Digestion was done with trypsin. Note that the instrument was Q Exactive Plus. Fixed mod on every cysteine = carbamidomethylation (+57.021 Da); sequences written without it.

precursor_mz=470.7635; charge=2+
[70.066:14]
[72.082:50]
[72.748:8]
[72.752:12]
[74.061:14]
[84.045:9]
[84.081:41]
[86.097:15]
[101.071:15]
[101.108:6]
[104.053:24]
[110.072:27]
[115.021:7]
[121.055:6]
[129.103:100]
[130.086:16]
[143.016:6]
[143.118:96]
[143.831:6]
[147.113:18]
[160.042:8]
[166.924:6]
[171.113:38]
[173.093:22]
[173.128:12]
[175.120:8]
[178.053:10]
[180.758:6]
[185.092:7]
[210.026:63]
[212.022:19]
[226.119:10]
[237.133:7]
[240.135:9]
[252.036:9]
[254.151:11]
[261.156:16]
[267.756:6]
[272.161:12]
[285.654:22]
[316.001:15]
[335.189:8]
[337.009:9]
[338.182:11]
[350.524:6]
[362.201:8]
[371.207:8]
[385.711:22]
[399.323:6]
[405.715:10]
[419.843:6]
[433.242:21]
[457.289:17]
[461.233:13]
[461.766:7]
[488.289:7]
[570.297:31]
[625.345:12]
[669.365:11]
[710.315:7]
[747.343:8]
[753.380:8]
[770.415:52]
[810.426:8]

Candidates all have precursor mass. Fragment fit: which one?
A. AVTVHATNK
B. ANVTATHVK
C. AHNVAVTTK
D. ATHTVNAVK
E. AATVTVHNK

AVTVHATNK, candidate A. Matched b and y ions stand at 12 for A, 1 for B, 1 for C, 2 for D and 2 for E.

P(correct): 0.99
Assigned peaks: 147.113 y1; 261.156 y2; 362.201 y3; 433.242 y4; 570.297 y5; 285.654 y5²⁺; 669.365 y6; 335.189 y6²⁺; 770.415 y7; 385.711 y7²⁺; 171.113 b2; 272.161 b3; 129.103 y1-H2O; 130.086 y1-NH3; 753.380 y7-NH3; 254.151 b3-H2O; 143.118 a2; 461.766 p-H2O²⁺; 173.093 internal AT; 237.133 internal VH; 338.182 internal TVH; 72.082 Imm-V; 74.061 Imm-T; 84.081 Imm-K-NH3; 101.108 Imm-K; 110.072 Imm-H